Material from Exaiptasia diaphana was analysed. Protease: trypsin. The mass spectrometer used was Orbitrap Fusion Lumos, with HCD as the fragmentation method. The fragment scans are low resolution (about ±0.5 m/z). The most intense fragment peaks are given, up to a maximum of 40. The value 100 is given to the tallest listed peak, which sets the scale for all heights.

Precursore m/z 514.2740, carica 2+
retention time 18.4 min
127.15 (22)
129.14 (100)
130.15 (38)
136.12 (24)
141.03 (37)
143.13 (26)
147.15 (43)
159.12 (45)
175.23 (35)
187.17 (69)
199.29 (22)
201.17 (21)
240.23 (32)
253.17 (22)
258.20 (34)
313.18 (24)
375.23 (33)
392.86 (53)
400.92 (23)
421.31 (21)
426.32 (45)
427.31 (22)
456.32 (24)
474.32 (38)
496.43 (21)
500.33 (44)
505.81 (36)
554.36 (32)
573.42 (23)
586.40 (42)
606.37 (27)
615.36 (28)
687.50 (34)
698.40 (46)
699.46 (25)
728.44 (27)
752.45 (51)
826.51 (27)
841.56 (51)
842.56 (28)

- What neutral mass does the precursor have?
  A neutral mass of 1026.533 Da follows from (m/z − 1.00728) × 2.

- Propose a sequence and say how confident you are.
  GEGPNVVVEK - 99%

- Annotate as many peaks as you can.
  y1-H2O = 129.14, y1 = 147.15, a2 = 159.12, b2 = 187.17, a4 = 313.18, y3 = 375.23, y7^2 = 392.86, y8^2 = 421.31, y4-H2O = 456.32, y4 = 474.32, b6 = 554.36, y5 = 573.42, y6 = 687.50, b8 = 752.45, y8 = 841.56, y8 M+1 = 842.56

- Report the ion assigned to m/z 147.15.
  m/z 147.15 = y1; the last residue (K), charge 1+.